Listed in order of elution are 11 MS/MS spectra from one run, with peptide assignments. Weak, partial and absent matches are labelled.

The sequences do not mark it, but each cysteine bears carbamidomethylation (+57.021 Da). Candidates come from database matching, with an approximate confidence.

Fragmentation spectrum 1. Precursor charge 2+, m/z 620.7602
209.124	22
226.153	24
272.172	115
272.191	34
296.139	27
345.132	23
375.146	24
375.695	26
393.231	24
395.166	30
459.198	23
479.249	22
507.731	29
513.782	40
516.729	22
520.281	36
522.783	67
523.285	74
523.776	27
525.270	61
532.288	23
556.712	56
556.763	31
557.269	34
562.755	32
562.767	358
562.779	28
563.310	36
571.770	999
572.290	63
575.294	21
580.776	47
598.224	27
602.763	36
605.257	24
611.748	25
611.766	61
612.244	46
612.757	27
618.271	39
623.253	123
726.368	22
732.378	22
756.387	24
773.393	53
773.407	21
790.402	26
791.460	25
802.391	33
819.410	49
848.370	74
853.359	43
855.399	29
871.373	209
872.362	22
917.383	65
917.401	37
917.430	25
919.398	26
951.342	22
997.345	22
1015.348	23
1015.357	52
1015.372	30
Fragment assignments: y2 (272.172), y5 (623.253), y7 (848.370), y8 (1015.372), y9^2 (556.712), b2 (226.153), b5 (618.271), y5-H3PO4 (525.270), y7-H3PO4^2 (375.695), y8-H3PO4 (917.383), y8-H2O (997.345), y8-H3PO4^2 (459.198), y9-H3PO4^2 (507.731), b3-H2O (375.146), b5-H3PO4 (520.281), b8-H3PO4 (871.373), b8-H2O (951.342), p-H3PO4^2 (571.770), p-H2O^2 (611.748), p-NH3^2 (612.244)
Proposed sequence: KPS[+79.9663]PQPSS[+79.9663]PR
Estimated confidence: 0.90
Alternatives: KPS[+79.9663]PQPS[+79.9663]SPR, probability 0.05
The doubt is over which residue is modified.
Chemical formula: C46H79N15O21P2 | Bonds covered: 5 of 9

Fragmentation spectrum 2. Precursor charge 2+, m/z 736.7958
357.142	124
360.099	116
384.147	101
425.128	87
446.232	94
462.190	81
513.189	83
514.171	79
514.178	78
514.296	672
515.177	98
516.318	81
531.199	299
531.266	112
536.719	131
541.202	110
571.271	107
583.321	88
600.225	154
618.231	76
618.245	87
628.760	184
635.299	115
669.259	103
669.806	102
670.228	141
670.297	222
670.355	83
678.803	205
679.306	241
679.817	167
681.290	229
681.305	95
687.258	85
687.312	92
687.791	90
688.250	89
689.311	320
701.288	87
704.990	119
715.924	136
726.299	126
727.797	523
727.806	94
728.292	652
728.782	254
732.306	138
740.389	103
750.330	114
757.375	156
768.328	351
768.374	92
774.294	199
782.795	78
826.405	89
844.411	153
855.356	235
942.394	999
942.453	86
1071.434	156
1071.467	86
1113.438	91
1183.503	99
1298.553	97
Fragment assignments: y4 (514.296), y5 (681.290), y6 (768.328), y7 (855.356), y8 (942.394), y9 (1071.434), y11^2 (628.760), b5 (531.199), b6 (618.231), y5-H3PO4 (583.321), y6-H3PO4 (670.355), y6-H2O (750.330), y7-H3PO4 (757.375), y8-H3PO4 (844.411), b4-H2O (384.147), b5-H2O (513.189), b5-NH3 (514.178), b6-H2O (600.225), b7-H2O (687.258), b7-NH3 (688.250), b8-H2O (774.294), p-H2O^2 (727.797), p-NH3^2 (728.292)
Proposed sequence: TDANESSSS[+79.9663]PEIR
Estimated confidence: 0.99
Chemical formula: C54H90N17O29P | Bonds covered: 7 of 12

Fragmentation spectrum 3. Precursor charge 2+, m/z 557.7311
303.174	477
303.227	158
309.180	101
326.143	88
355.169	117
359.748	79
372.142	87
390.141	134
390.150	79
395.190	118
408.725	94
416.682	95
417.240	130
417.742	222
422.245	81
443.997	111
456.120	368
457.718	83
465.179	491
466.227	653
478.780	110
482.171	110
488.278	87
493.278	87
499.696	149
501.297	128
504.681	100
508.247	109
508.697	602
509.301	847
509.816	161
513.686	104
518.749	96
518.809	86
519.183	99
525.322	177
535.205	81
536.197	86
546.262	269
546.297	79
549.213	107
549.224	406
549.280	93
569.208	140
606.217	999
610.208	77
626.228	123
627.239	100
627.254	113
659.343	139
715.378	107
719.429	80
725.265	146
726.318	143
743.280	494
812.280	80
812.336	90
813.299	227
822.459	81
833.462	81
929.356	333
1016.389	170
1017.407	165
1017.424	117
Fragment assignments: y2 (303.174), y5 (546.262), y6 (659.343), y8 (1017.407), b3 (456.120), b4 (569.208), b5 (626.228), b7 (812.280), p-NH3^2 (549.224)
Proposed sequence: PDY[+79.9663]LGADQR
Estimated confidence: 0.99
Chemical formula: C44H68N13O19P | Bonds covered: 5 of 8

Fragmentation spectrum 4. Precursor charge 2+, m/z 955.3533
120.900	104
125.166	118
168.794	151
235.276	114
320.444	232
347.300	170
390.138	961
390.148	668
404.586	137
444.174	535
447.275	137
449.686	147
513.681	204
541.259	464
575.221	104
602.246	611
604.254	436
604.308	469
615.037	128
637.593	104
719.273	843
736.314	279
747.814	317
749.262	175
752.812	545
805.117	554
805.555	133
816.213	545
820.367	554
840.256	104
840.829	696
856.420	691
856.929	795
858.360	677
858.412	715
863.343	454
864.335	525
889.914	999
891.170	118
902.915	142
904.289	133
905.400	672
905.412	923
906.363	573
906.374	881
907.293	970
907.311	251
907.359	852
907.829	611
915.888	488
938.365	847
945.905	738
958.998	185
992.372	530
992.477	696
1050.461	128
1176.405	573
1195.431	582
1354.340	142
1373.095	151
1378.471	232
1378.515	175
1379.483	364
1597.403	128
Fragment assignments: y10 (1176.405), y12 (1378.471), b4 (390.148), b9 (863.343), b10 (992.372), p-H3PO4^2 (906.363), y12 13C (1379.483)
Proposed sequence: AACSAAAMEEDS[+79.9663]EASSSR
Estimated confidence: 0.25
Alternatives: AACSAAAMEEDSEAS[+79.9663]SSR, probability 0.20; AACSAAAMEEDSEASS[+79.9663]SR, probability 0.20; AACSAAAMEEDSEASSS[+79.9663]R, probability 0.20
The doubt is over which residue is modified.

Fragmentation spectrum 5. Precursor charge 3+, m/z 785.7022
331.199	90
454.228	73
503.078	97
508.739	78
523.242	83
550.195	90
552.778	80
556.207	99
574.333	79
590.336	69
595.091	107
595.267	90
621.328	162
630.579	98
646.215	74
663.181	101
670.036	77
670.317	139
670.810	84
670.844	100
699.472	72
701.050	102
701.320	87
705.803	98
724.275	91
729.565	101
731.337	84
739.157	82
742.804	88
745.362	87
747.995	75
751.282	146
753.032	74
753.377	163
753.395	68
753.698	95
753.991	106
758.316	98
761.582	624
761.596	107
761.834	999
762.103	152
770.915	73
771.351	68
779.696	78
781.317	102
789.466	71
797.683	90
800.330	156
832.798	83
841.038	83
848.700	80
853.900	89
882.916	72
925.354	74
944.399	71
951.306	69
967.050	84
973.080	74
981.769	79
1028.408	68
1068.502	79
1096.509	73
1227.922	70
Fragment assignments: y3 (331.199), y9^2 (508.739), y12^2 (670.844), b11^2 (670.317), b11-H3PO4^2 (621.328), p-H3PO4^3 (753.032), p-H2O^3 (779.696)
Proposed sequence: TRS[+79.9663]PKS[+79.9663]PTPVKPTEPCTPSK
Estimated confidence: 0.25
Alternatives: TRSPKS[+79.9663]PT[+79.9663]PVKPTEPCTPSK, probability 0.15; TRS[+79.9663]PKSPT[+79.9663]PVKPTEPCTPSK, probability 0.10; T[+79.9663]RSPKS[+79.9663]PTPVKPTEPCTPSK, probability 0.05
The doubt is over which residue is modified.

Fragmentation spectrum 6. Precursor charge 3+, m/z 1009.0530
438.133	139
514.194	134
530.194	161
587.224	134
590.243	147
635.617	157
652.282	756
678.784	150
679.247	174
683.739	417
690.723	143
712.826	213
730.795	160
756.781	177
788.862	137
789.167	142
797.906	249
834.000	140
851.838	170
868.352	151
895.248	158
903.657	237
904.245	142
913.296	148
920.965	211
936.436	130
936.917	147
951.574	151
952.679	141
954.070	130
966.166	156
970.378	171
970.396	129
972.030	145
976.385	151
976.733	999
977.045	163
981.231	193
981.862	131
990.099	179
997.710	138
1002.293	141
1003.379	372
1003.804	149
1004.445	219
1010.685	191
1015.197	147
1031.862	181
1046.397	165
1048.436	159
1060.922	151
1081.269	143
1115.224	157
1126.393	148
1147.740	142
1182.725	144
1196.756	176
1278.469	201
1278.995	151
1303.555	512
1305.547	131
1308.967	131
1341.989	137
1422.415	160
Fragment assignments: y14^2 (851.838), y22^2 (1341.989), b6 (587.224), y18-H3PO4^2 (1060.922), p-H3PO4^3 (976.385), p-NH3^3 (1003.379)
Proposed sequence: LGGDEDGYEEEEDENSRQS[+79.9663]DNTEAEK
Estimated confidence: 0.30
Alternatives: LGGDEDGYEEEEDENS[+79.9663]RQSDNTEAEK, probability 0.15; LGGDEDGYEEEEDENSRQSDNT[+79.9663]EAEK, probability 0.10
The doubt is over which residue is modified.

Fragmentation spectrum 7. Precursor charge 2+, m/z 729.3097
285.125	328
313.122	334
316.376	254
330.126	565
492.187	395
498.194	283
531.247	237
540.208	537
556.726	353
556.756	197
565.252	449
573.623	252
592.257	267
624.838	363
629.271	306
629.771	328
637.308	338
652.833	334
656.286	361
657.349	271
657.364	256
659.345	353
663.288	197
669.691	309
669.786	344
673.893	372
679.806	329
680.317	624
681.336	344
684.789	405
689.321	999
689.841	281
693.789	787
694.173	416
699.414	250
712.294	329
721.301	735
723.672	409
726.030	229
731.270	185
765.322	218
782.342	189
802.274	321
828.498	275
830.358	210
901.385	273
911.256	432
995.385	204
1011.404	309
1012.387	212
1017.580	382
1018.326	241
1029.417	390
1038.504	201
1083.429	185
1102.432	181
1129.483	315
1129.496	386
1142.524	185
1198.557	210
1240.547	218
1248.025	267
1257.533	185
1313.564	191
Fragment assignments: y6 (1029.417), y8 (1257.533), y8^2 (629.271), y9^2 (693.789), b3 (330.126), b6 (721.301), y6-H2O (1011.404), y6-NH3 (1012.387), y9-H2O^2 (684.789), p-H3PO4^2 (680.317), y8^2 13C (629.771)
Proposed sequence: AEEVEYYY[+79.9663]RR
Estimated confidence: 0.65
Alternatives: AEEVEYY[+79.9663]YRR, probability 0.25; AEEVEY[+79.9663]YYRR, probability 0.10
The doubt is over which residue is modified.

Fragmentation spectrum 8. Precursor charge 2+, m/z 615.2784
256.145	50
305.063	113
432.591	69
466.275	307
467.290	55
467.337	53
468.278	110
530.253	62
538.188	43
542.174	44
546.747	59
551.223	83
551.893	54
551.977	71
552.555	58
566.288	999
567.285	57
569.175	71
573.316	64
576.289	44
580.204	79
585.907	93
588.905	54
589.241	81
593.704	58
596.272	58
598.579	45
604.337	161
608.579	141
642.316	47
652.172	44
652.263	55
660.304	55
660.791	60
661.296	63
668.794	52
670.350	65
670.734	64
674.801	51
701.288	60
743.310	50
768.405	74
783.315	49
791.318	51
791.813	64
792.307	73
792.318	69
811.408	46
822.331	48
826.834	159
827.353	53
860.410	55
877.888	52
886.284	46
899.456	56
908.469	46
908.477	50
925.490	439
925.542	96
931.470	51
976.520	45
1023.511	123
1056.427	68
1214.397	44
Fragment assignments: y5 (573.316), y9 (925.490), y10^2 (546.747), b2 (305.063), y8-NH3 (811.408), y9-NH3 (908.469), b5-H2O (542.174), b9-H3PO4 (860.410), p-H3PO4^2 (566.288)
Proposed sequence: HS[+79.9663]PTGPPGFPR
Estimated confidence: 0.90
Chemical formula: C52H77N16O17P | Bonds covered: 3 of 10

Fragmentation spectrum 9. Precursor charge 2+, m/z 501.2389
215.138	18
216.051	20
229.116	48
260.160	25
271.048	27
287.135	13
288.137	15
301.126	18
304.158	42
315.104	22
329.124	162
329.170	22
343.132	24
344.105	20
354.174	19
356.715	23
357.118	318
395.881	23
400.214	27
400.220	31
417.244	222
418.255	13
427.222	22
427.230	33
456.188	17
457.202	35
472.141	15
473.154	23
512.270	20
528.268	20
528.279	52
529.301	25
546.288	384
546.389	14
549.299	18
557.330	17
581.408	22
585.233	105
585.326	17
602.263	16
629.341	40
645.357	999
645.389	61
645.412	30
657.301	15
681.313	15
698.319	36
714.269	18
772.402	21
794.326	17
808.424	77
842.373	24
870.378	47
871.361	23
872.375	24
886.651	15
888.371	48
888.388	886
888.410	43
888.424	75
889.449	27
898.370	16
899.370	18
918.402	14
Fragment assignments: y2 (304.158), y3 (417.244), y4 (546.288), y5 (645.357), y6 (888.388), b2 (357.118), b3 (456.188), b4 (585.233), b5 (698.319), y2-NH3 (287.135), y3-NH3 (400.220), y4-H2O (528.279), y6-H2O (870.378), y6-NH3 (871.361), a2 (329.124)
Proposed sequence: IY[+79.9663]VEIER
Estimated confidence: 0.99
Chemical formula: C42H69N10O16P | Bonds covered: 5 of 6

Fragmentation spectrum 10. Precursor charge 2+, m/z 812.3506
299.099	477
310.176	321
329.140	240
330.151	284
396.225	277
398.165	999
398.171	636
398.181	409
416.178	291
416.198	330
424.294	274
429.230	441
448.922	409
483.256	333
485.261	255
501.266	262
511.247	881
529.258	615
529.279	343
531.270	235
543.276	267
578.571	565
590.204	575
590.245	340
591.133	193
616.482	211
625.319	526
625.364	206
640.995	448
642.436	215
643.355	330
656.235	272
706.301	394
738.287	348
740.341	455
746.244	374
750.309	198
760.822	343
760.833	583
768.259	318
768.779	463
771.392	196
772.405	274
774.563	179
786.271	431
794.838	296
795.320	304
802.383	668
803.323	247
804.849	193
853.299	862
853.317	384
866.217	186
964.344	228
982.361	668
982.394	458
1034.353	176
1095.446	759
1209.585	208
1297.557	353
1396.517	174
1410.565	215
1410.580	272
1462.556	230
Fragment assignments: y2 (310.176), y5 (738.287), y6 (853.317), y7 (982.361), y8 (1095.446), y11 (1410.580), b3 (329.140), b4 (416.178), b5 (529.258), b7 (771.392), y7-H2O (964.344), b4-H2O (398.165), b5-H2O (511.247), b6-NH3 (625.319), a5 (501.266)
Proposed sequence: NVDSILEDY[+79.9663]ANYK
Estimated confidence: 0.98
Chemical formula: C68H103N16O28P | Bonds covered: 8 of 12

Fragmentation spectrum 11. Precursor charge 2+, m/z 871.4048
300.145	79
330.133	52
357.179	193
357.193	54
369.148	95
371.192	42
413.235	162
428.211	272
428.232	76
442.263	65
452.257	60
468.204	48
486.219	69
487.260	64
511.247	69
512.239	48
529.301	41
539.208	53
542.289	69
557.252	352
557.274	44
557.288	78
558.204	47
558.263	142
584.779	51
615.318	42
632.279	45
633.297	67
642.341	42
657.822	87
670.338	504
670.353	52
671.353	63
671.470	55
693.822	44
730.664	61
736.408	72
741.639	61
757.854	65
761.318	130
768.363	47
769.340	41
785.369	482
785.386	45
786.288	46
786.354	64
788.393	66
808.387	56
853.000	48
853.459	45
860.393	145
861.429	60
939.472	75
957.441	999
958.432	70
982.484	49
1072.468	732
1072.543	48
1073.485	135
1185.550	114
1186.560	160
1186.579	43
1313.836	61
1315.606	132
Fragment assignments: y4 (632.279), y5 (761.318), y6 (860.393), y7 (957.441), y8 (1072.468), y9 (1185.550), y12^2 (757.854), b4 (357.179), b5 (428.211), b6 (557.252), b7 (670.338), b8 (785.369), y9-NH3^2 (584.779), a7 (642.341), internal AVEA (371.192), y9 13C (1186.560)
Proposed sequence: GAVEAELDPVEY[+79.9663]TLR
Estimated confidence: 0.98
Chemical formula: C73H117N18O29P | Bonds covered: 9 of 14

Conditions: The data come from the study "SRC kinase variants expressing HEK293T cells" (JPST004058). The sample analysed here came from Homo sapiens. Experimental condition: strain: HEK293T; material: cell lysate; extract: TiO2 phosphopeptide enrichment. Digestion was done with trypsin.